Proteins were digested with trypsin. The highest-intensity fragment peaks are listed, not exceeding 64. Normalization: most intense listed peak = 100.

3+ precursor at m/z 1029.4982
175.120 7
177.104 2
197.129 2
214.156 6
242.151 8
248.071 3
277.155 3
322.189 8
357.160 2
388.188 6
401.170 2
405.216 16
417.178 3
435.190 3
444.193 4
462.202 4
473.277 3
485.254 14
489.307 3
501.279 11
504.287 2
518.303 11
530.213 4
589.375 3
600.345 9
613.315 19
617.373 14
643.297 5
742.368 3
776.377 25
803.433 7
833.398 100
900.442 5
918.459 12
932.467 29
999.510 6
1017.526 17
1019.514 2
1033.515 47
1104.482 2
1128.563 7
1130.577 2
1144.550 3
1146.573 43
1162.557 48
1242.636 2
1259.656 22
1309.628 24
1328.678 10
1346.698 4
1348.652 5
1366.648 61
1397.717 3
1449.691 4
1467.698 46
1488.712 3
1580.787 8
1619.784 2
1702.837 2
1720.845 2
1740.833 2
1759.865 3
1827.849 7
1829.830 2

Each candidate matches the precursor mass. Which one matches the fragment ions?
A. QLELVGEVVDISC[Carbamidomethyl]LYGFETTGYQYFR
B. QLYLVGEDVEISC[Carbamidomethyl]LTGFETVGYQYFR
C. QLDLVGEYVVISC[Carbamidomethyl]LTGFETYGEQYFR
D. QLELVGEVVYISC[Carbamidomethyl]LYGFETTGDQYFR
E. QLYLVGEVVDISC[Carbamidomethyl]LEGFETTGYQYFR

Answer: B (QLYLVGEDVEISC[Carbamidomethyl]LTGFETVGYQYFR). How many b and y ions does each candidate match? 7 for A, 25 for B, 7 for C, 5 for D and 11 for E.

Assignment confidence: 99%
Identified fragments: {"175.120": "y1 +R", "322.189": "y2 +F", "485.254": "y3 +Y", "613.315": "y4 +Q", "776.377": "y5 +Y", "833.398": "y6 +G", "932.467": "y7 +V", "1033.515": "y8 +T", "1162.557": "y9 +E", "1309.628": "y10 +F", "1366.648": "y11 +G", "1467.698": "y12 +T", "1580.787": "y13 +L", "1827.849": "y15 +SC[Carbamidomethyl]", "242.151": "b2 +QL", "405.216": "b3 +Y", "518.303": "b4 +L", "617.373": "b5 +V", "803.433": "b7 +GE", "918.459": "b8 +D", "1017.526": "b9 +V", "1146.573": "b10 +E", "1259.656": "b11 +I", "1346.698": "b12 +S", "1720.845": "b15 +C[Carbamidomethyl]LT", "1144.550": "y9-H2O", "1449.691": "y12-H2O", "388.188": "b3-NH3", "600.345": "b5-NH3", "1128.563": "b10-H2O", "1242.636": "b11-NH3", "1328.678": "b12-H2O", "1488.712": "b13-H2O", "1702.837": "b15-H2O", "1759.865": "b16-H2O", "214.156": "a2", "589.375": "a5", "248.071": "int. SC[Carbamidomethyl]", "277.155": "int. LY", "401.170": "int. VGED", "435.190": "int. TGFE", "462.202": "int. SC[Carbamidomethyl]LT", "489.307": "int. LYLV"}